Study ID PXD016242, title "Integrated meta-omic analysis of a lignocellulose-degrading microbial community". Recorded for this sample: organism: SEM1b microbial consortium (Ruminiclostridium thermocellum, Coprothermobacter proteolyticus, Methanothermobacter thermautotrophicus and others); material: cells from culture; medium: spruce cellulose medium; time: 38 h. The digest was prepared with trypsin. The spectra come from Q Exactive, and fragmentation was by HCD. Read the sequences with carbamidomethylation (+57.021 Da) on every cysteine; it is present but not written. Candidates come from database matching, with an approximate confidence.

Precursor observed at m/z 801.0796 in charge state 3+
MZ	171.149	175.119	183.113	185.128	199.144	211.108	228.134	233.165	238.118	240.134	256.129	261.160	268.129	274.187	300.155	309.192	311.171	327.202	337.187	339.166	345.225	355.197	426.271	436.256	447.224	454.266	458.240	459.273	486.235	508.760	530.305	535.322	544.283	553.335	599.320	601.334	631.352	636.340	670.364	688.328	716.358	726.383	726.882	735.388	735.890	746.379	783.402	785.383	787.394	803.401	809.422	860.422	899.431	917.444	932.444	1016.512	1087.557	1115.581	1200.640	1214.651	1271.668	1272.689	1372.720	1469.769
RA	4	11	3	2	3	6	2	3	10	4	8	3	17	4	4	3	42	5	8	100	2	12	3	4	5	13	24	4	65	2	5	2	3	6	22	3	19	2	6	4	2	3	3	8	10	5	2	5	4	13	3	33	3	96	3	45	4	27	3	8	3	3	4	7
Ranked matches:
1) (-17.03)-QVGAFLADFPGTVVVGGGDTANAVR (0.99)
Mods: cyclisation to pyroglutamate on the N-terminus | Chemical formula: C107H165N29O34 | Calculated mass: 2400.2074 Da | Matched intensity: 91% | Protein: Phosphoglycerate kinase (pgk, B5Y8I0) | Species: Coprothermobacter proteolyticus
Fragment matches: y1 at 175.119, y2 at 274.187, y3 at 345.225, y5 at 530.305, y6 at 631.352, y7 at 746.379, y8 at 803.401, y9 at 860.422, y10 at 917.444, y11 at 1016.512, y11(2+) at 508.760, y12 at 1115.581, y13 at 1214.651, y15 at 1372.720, y16 at 1469.769, y16(2+) at 735.388, b2 at 211.108, b3 at 268.129, b4 at 339.166, b5 at 486.235, b6 at 599.320, b8 at 785.383, b9 at 932.444, y10-H2O at 899.431, y16-H2O(2+) at 726.383, y16-NH3(2+) at 726.882, y23-NH3(2+) at 1087.557, a2 at 183.113, a3 at 240.134, a4 at 311.171, a5 at 458.240, internal VV-CO at 171.149, internal LA at 185.128, internal VV at 199.144, internal VGA at 228.134, internal FL-CO at 233.165, internal PGT-H2O at 238.118, internal PGT at 256.129, internal FL at 261.160, internal LAD at 300.155, internal PGTV at 355.197, internal FLAD at 447.224, internal PGTVV at 454.266, internal PGTVVV at 553.335, y16(2+) isotope at 735.890